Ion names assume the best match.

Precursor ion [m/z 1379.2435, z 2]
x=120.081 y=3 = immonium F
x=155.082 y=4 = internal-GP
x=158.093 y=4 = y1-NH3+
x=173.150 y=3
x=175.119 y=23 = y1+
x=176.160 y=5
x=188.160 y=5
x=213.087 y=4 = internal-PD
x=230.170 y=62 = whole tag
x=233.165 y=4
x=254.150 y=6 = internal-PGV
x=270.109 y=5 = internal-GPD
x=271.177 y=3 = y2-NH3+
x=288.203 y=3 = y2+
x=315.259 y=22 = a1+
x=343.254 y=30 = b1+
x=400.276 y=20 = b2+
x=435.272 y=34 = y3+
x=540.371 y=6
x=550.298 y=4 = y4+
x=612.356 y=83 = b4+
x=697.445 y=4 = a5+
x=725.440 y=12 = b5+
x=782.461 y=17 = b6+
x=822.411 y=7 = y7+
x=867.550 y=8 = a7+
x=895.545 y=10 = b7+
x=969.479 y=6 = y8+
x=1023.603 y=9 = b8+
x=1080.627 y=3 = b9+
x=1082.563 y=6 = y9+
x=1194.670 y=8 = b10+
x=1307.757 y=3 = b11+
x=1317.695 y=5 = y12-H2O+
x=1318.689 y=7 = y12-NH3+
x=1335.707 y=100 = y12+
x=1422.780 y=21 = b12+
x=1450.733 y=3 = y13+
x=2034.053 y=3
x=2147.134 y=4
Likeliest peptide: [TMT6plex]-LGPDIGLQGNIDPGVLFGSQDFIR - firm, 99%
Monoisotopic mass: 2756.4700 Da | Precursor mass error: +0.9 ppm | Bond coverage: 18 of 23 | Observed mass: 2756.472 Da | Stretches of unproven order: P3-D4, P13-V15, G18-Q20

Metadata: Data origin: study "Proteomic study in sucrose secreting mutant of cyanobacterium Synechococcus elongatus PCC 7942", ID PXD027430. organism=Synechococcus elongatus PCC 7942 = FACHB-805. Proteomic analysis of a Synechococcus elongatus PCC 7942 strain engineered for inducible sucrose secretion, to see how sucrose export changes the proteome. Samples were TMT-labelled and pooled, so the single run holds several conditions mixed together. Sample details: strain: PCC 7942. Digestion: trypsin. Acquired on Q Exactive HF.